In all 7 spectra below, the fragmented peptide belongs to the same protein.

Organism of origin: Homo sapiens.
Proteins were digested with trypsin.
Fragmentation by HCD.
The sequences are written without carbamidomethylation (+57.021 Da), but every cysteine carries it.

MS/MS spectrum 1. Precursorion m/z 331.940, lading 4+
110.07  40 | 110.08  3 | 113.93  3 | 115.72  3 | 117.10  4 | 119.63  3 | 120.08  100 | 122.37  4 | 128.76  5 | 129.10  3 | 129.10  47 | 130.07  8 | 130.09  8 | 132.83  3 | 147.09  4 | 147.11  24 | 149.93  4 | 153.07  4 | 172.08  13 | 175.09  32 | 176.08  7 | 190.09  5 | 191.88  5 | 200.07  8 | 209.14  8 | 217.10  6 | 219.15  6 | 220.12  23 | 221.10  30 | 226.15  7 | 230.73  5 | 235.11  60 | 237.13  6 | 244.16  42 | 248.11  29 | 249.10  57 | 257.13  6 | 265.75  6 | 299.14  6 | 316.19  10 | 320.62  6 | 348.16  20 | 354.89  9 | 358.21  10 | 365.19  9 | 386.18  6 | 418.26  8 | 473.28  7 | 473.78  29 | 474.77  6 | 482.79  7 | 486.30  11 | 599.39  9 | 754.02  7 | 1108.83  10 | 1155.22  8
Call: DFVQHVLKNPK
Match probability: 99%
Identified fragments:
110.07  40 [imm. H] | 110.08  3 [unassigned] | 113.93  3 [unassigned] | 115.72  3 [unassigned] | 117.10  4 [unassigned] | 119.63  3 [unassigned] | 120.08  100 [imm. F] | 122.37  4 [unassigned] | 128.76  5 [unassigned] | 129.10  3 [unassigned] | 129.10  47 [y1-H2O] | 130.07  8 [unassigned] | 130.09  8 [y1-NH3] | 132.83  3 [unassigned] | 147.09  4 [unassigned] | 147.11  24 [y1] | 149.93  4 [unassigned] | 153.07  4 [unassigned] | 172.08  13 [unassigned] | 175.09  32 [unassigned] | 176.08  7 [unassigned] | 190.09  5 [unassigned] | 191.88  5 [unassigned] | 200.07  8 [unassigned] | 209.14  8 [int. HV-CO] | 217.10  6 [unassigned] | 219.15  6 [unassigned] | 220.12  23 [unassigned] | 221.10  30 [unassigned] | 226.15  7 [y2-H2O] | 230.73  5 [unassigned] | 235.11  60 [a2] | 237.13  6 [int. HV] | 244.16  42 [y2] | 248.11  29 [unassigned] | 249.10  57 [unassigned] | 257.13  6 [unassigned] | 265.75  6 [unassigned] | 299.14  6 [unassigned] | 316.19  10 [unassigned] | 320.62  6 [unassigned] | 348.16  20 [unassigned] | 354.89  9 [y9^3] | 358.21  10 [y3] | 365.19  9 [int. VQH] | 386.18  6 [unassigned] | 418.26  8 [y7^2] | 473.28  7 [unassigned] | 473.78  29 [y8-NH3^2] | 474.77  6 [unassigned] | 482.79  7 [unassigned] | 486.30  11 [y4] | 599.39  9 [y5] | 754.02  7 [unassigned] | 1108.83  10 [unassigned] | 1155.22  8 [unassigned]

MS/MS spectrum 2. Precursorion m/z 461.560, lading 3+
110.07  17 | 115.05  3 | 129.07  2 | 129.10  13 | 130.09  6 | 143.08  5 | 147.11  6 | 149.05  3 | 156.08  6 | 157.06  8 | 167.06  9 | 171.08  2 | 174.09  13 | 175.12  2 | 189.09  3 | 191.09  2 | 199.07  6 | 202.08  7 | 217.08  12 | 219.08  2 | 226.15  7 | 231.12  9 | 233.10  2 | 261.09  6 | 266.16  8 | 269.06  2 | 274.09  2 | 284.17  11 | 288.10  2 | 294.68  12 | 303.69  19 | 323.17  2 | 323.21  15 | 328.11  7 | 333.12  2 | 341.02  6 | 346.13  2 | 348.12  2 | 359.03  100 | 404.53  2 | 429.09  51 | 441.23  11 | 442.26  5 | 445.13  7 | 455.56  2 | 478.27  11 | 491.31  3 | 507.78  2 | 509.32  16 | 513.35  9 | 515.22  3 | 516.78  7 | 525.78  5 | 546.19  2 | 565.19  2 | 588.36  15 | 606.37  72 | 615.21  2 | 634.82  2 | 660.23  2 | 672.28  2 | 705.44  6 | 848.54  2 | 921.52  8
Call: NSMESEVPPKHK
Match probability: 90%
Identified fragments:
110.07  17 [imm. H] | 115.05  3 [unassigned] | 129.07  2 [unassigned] | 129.10  13 [y1-H2O] | 130.09  6 [y1-NH3] | 143.08  5 [unassigned] | 147.11  6 [y1] | 149.05  3 [unassigned] | 156.08  6 [unassigned] | 157.06  8 [unassigned] | 167.06  9 [unassigned] | 171.08  2 [unassigned] | 174.09  13 [a2] | 175.12  2 [unassigned] | 189.09  3 [unassigned] | 191.09  2 [unassigned] | 199.07  6 [unassigned] | 202.08  7 [b2] | 217.08  12 [unassigned] | 219.08  2 [unassigned] | 226.15  7 [unassigned] | 231.12  9 [unassigned] | 233.10  2 [unassigned] | 261.09  6 [unassigned] | 266.16  8 [y2-H2O] | 269.06  2 [unassigned] | 274.09  2 [unassigned] | 284.17  11 [y2] | 288.10  2 [unassigned] | 294.68  12 [unassigned] | 303.69  19 [y5^2] | 323.17  2 [unassigned] | 323.21  15 [int. PPK] | 328.11  7 [int. ESE-H2O] | 333.12  2 [b3] | 341.02  6 [unassigned] | 346.13  2 [int. ESE] | 348.12  2 [int. SME] | 359.03  100 [unassigned] | 404.53  2 [unassigned] | 429.09  51 [unassigned] | 441.23  11 [unassigned] | 442.26  5 [unassigned] | 445.13  7 [unassigned] | 455.56  2 [prec-H2O^3] | 478.27  11 [unassigned] | 491.31  3 [y4-H2O] | 507.78  2 [unassigned] | 509.32  16 [y4] | 513.35  9 [unassigned] | 515.22  3 [unassigned] | 516.78  7 [y9-H2O^2] | 525.78  5 [y9^2] | 546.19  2 [unassigned] | 565.19  2 [unassigned] | 588.36  15 [unassigned] | 606.37  72 [y5] | 615.21  2 [unassigned] | 634.82  2 [y11^2] | 660.23  2 [b6-H2O] | 672.28  2 [unassigned] | 705.44  6 [y6] | 848.54  2 [unassigned] | 921.52  8 [y8]

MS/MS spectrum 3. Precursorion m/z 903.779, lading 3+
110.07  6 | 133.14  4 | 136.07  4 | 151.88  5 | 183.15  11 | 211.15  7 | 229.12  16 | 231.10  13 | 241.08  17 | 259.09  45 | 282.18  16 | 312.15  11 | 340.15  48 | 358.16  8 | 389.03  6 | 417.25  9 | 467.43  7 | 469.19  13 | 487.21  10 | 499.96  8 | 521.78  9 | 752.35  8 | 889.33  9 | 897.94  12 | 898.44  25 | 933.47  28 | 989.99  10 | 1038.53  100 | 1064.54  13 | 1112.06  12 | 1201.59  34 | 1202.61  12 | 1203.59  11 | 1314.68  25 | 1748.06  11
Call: EEVEFPIAYSMVIHEKIENFER
Match probability: 99%
Identified fragments:
110.07  6 [imm. H] | 133.14  4 [unassigned] | 136.07  4 [imm. Y] | 151.88  5 [unassigned] | 183.15  11 [int. PI-CO] | 211.15  7 [int. PI] | 229.12  16 [int. EV] | 231.10  13 [a2] | 241.08  17 [b2-H2O] | 259.09  45 [b2] | 282.18  16 [int. PIA] | 312.15  11 [unassigned] | 340.15  48 [b3-H2O] | 358.16  8 [b3] | 389.03  6 [unassigned] | 417.25  9 [unassigned] | 467.43  7 [unassigned] | 469.19  13 [b4-H2O] | 487.21  10 [b4] | 499.96  8 [unassigned] | 521.78  9 [unassigned] | 752.35  8 [unassigned] | 889.33  9 [unassigned] | 897.94  12 [y14^2] | 898.44  25 [unassigned] | 933.47  28 [y15^2] | 989.99  10 [y16^2] | 1038.53  100 [y17^2] | 1064.54  13 [y8] | 1112.06  12 [y18^2] | 1201.59  34 [y9] | 1202.61  12 [unassigned] | 1203.59  11 [b20^2] | 1314.68  25 [y10] | 1748.06  11 [unassigned]

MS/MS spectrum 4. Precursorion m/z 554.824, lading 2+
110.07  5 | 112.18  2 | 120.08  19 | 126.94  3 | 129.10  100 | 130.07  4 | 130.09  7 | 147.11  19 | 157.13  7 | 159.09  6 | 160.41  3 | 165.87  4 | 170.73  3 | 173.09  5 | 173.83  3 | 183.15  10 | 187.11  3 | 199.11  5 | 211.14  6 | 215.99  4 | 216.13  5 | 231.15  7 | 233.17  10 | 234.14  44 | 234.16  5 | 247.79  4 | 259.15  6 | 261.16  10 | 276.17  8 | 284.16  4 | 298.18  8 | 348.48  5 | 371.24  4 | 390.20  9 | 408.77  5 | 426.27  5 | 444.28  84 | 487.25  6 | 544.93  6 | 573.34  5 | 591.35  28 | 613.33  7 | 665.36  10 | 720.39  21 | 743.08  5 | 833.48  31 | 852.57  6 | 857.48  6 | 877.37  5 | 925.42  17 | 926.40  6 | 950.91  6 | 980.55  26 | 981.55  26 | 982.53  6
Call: KFIQ(+0.98)FPLSK
Match probability: 99%
Identified fragments:
110.07  5 [unassigned] | 112.18  2 [unassigned] | 120.08  19 [imm. F] | 126.94  3 [unassigned] | 129.10  100 [y1-H2O] | 130.07  4 [unassigned] | 130.09  7 [y1-NH3] | 147.11  19 [y1] | 157.13  7 [unassigned] | 159.09  6 [unassigned] | 160.41  3 [unassigned] | 165.87  4 [unassigned] | 170.73  3 [unassigned] | 173.09  5 [unassigned] | 173.83  3 [unassigned] | 183.15  10 [int. PL-CO] | 187.11  3 [unassigned] | 199.11  5 [unassigned] | 211.14  6 [int. PL] | 215.99  4 [unassigned] | 216.13  5 [y2-H2O] | 231.15  7 [unassigned] | 233.17  10 [int. FI-CO] | 234.14  44 [y2] | 234.16  5 [unassigned] | 247.79  4 [unassigned] | 259.15  6 [b2-NH3] | 261.16  10 [int. FI] | 276.17  8 [b2] | 284.16  4 [unassigned] | 298.18  8 [int. PLS] | 348.48  5 [unassigned] | 371.24  4 [b3-H2O] | 390.20  9 [int. FIQ(+0.98)] | 408.77  5 [unassigned] | 426.27  5 [y4-H2O] | 444.28  84 [y4] | 487.25  6 [int. IQ(+0.98)FP] | 544.93  6 [unassigned] | 573.34  5 [y5-H2O] | 591.35  28 [y5] | 613.33  7 [unassigned] | 665.36  10 [b5] | 720.39  21 [y6] | 743.08  5 [unassigned] | 833.48  31 [y7] | 852.57  6 [unassigned] | 857.48  6 [b7-H2O] | 877.37  5 [unassigned] | 925.42  17 [unassigned] | 926.40  6 [unassigned] | 950.91  6 [unassigned] | 980.55  26 [y8] | 981.55  26 [y8 13C] | 982.53  6 [unassigned]

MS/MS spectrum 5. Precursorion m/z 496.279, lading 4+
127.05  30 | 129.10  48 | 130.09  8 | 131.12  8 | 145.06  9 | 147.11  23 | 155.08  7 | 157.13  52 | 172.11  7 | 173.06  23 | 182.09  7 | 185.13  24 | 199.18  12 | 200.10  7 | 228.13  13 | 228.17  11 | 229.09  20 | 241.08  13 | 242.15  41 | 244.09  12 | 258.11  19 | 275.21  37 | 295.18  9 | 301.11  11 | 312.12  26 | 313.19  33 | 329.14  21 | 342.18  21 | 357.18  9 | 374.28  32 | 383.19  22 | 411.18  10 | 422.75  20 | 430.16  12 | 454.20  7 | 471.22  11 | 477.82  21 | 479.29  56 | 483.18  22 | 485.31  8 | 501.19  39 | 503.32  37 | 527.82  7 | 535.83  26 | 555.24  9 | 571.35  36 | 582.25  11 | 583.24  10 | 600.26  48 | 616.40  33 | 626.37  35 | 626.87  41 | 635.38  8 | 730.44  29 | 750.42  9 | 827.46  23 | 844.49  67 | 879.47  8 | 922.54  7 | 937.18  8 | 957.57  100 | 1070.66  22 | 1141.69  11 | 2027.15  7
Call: GDQEAVLQAILNNLEVKK
Match probability: 99%
Identified fragments:
127.05  30 [unassigned] | 129.10  48 [y1-H2O] | 130.09  8 [y1-NH3] | 131.12  8 [unassigned] | 145.06  9 [a2] | 147.11  23 [y1] | 155.08  7 [unassigned] | 157.13  52 [int. AI-CO] | 172.11  7 [int. QA-CO] | 173.06  23 [b2] | 182.09  7 [unassigned] | 185.13  24 [int. AI] | 199.18  12 [unassigned] | 200.10  7 [int. QA] | 228.13  13 [int. LN] | 228.17  11 [int. VK] | 229.09  20 [int. NN] | 241.08  13 [unassigned] | 242.15  41 [int. LQ] | 244.09  12 [int. DQ] | 258.11  19 [int. QE] | 275.21  37 [y2] | 295.18  9 [unassigned] | 301.11  11 [b3] | 312.12  26 [unassigned] | 313.19  33 [int. LQA] | 329.14  21 [int. QEA] | 342.18  21 [int. LNN] | 357.18  9 [int. NLE] | 374.28  32 [y3] | 383.19  22 [unassigned] | 411.18  10 [unassigned] | 422.75  20 [y7^2] | 430.16  12 [b4] | 454.20  7 [unassigned] | 471.22  11 [int. NNLE] | 477.82  21 [unassigned] | 479.29  56 [y8^2] | 483.18  22 [b5-H2O] | 485.31  8 [y4-H2O] | 501.19  39 [b5] | 503.32  37 [y4] | 527.82  7 [unassigned] | 535.83  26 [y9^2] | 555.24  9 [unassigned] | 571.35  36 [y10^2] | 582.25  11 [b6-H2O] | 583.24  10 [unassigned] | 600.26  48 [b6] | 616.40  33 [y5] | 626.37  35 [y11-H2O^2] | 626.87  41 [y11-NH3^2] | 635.38  8 [y11^2] | 730.44  29 [y6] | 750.42  9 [unassigned] | 827.46  23 [y7-NH3] | 844.49  67 [y7] | 879.47  8 [unassigned] | 922.54  7 [unassigned] | 937.18  8 [unassigned] | 957.57  100 [y8] | 1070.66  22 [y9] | 1141.69  11 [y10] | 2027.15  7 [unassigned]

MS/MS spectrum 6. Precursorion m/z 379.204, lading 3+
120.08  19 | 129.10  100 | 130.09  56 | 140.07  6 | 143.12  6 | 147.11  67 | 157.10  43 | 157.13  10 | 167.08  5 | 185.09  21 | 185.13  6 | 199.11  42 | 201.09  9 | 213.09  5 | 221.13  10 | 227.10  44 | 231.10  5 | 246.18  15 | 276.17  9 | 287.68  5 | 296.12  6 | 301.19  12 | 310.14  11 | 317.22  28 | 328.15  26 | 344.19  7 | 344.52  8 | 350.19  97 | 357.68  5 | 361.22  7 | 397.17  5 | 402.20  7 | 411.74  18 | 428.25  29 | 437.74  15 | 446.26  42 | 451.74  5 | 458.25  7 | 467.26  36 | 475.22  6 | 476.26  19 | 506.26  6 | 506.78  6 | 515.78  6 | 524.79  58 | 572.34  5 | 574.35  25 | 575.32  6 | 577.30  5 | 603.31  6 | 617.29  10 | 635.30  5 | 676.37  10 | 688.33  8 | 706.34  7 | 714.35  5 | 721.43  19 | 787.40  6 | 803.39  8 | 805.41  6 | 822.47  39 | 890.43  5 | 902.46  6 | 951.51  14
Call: SPETFKEAVK
Match probability: 99%
Identified fragments:
120.08  19 [imm. F] | 129.10  100 [y1-H2O] | 130.09  56 [y1-NH3] | 140.07  6 [unassigned] | 143.12  6 [unassigned] | 147.11  67 [y1] | 157.10  43 [a2] | 157.13  10 [unassigned] | 167.08  5 [b2-H2O] | 185.09  21 [b2] | 185.13  6 [unassigned] | 199.11  42 [int. PE-CO] | 201.09  9 [int. EA] | 213.09  5 [int. ET-H2O] | 221.13  10 [unassigned] | 227.10  44 [int. PE] | 231.10  5 [int. ET] | 246.18  15 [y2] | 276.17  9 [int. FK] | 287.68  5 [y5^2] | 296.12  6 [b3-H2O] | 301.19  12 [unassigned] | 310.14  11 [int. PET-H2O] | 317.22  28 [y3] | 328.15  26 [int. PET] | 344.19  7 [unassigned] | 344.52  8 [unassigned] | 350.19  97 [y9^3] | 357.68  5 [unassigned] | 361.22  7 [y6^2] | 397.17  5 [b4-H2O] | 402.20  7 [unassigned] | 411.74  18 [y7^2] | 428.25  29 [y4-H2O] | 437.74  15 [unassigned] | 446.26  42 [y4] | 451.74  5 [unassigned] | 458.25  7 [unassigned] | 467.26  36 [y8-H2O^2] | 475.22  6 [int. PETF] | 476.26  19 [y8^2] | 506.26  6 [int. ETFK] | 506.78  6 [unassigned] | 515.78  6 [y9-H2O^2] | 524.79  58 [y9^2] | 572.34  5 [unassigned] | 574.35  25 [y5] | 575.32  6 [unassigned] | 577.30  5 [unassigned] | 603.31  6 [int. PETFK] | 617.29  10 [unassigned] | 635.30  5 [unassigned] | 676.37  10 [unassigned] | 688.33  8 [unassigned] | 706.34  7 [unassigned] | 714.35  5 [unassigned] | 721.43  19 [y6] | 787.40  6 [unassigned] | 803.39  8 [unassigned] | 805.41  6 [unassigned] | 822.47  39 [y7] | 890.43  5 [b8] | 902.46  6 [unassigned] | 951.51  14 [y8]

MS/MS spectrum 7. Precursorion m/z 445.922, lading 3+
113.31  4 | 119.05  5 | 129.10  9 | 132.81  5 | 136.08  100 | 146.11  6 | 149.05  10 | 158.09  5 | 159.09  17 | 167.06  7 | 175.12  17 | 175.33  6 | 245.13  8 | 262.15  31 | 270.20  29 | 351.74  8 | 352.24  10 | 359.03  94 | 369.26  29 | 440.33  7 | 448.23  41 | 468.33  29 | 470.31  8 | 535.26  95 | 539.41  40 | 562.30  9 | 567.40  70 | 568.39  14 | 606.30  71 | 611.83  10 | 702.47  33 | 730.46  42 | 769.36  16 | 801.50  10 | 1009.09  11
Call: LVRVVYASWSR
Match probability: 99%
Identified fragments:
113.31  4 [unassigned] | 119.05  5 [unassigned] | 129.10  9 [unassigned] | 132.81  5 [unassigned] | 136.08  100 [imm. Y] | 146.11  6 [unassigned] | 149.05  10 [unassigned] | 158.09  5 [y1-NH3] | 159.09  17 [imm. W] | 167.06  7 [unassigned] | 175.12  17 [y1] | 175.33  6 [unassigned] | 245.13  8 [y2-NH3] | 262.15  31 [y2] | 270.20  29 [unassigned] | 351.74  8 [unassigned] | 352.24  10 [b3-NH3] | 359.03  94 [unassigned] | 369.26  29 [b3] | 440.33  7 [a4] | 448.23  41 [y3] | 468.33  29 [b4] | 470.31  8 [unassigned] | 535.26  95 [y4] | 539.41  40 [a5] | 562.30  9 [y9^2] | 567.40  70 [b5] | 568.39  14 [unassigned] | 606.30  71 [y5] | 611.83  10 [y10^2] | 702.47  33 [a6] | 730.46  42 [b6] | 769.36  16 [y6] | 801.50  10 [b7] | 1009.09  11 [unassigned]

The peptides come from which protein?
Beta-1,3-galactosyl-O-glycosyl-glycoprotein beta-1,6-N-acetylglucosaminyltransferase 3 (GCNT3, O95395).

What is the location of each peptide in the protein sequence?
GDQEAVLQAILNNLEVKK (76-93), KFIQFPLSK (118-126), EEVEFPIAYSMVIHEKIENFER (127-148), SPETFKEAVK (168-177), LVRVVYASWSR (192-202), NSMESEVPPKHK (250-261), DFVQHVLKNPK (304-314).

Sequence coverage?
Residues covered: 93; residues in the protein: 438; coverage: 21%.